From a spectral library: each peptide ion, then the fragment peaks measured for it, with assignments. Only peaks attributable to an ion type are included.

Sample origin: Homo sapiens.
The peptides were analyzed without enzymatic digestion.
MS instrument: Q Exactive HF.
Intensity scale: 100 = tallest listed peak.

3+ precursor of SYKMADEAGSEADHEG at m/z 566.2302
BEGIN PEAKS
136.076, 31 "imm. Y"
187.074, 23 "y2-H2O"
223.107, 100 "a2"
324.132, 21 "y3-H2O"
342.141, 34 "y3"
528.207, 38 "y5"
657.249, 25 "y6"
801.303, 48 "y8"
825.348, 47 "b7"
END PEAKS
Certainty: 0.99